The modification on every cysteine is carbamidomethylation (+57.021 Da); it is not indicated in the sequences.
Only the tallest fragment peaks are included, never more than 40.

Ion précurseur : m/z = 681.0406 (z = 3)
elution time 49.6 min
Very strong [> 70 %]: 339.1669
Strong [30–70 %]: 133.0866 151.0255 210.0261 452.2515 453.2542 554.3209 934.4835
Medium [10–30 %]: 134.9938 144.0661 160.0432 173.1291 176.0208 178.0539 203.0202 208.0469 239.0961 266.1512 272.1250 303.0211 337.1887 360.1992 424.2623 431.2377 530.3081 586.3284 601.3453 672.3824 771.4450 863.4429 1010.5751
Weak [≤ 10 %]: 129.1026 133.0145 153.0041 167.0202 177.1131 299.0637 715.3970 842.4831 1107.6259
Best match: LAACGPPPVAPPAAVAAVAGGAR [strong]
Calculated mass: 2040.0939 Da; Precursor error: +3.0 ppm; Cleavages seen: 10 of 22; Observed mass: 2040.100 Da; Order not shown by the fragments: L1-V9, P12-A13, G20-R23
Fragment matches: {"266.15": "int. APP", "337.19": "int. APPA", "360.20": "y4", "431.24": "y5", "530.31": "y6", "554.32": "y13^2+", "601.35": "y7", "672.38": "y8", "771.45": "y9", "842.48": "y10", "863.44": "b9", "934.48": "b10", "1010.58": "y12", "1107.63": "y13"}

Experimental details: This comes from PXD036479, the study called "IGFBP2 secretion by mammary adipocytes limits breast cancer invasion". Organism: Homo sapiens. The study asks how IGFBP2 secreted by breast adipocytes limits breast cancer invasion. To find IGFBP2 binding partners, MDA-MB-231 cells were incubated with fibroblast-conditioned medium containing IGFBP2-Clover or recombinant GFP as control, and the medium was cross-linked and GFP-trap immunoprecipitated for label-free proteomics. Sample conditions: material: conditioned medium; extract: GFP-trap immunoprecipitation after DTBP cross-linking. Digested with trypsin. How were the spectra acquired? On Q Exactive HF, using HCD.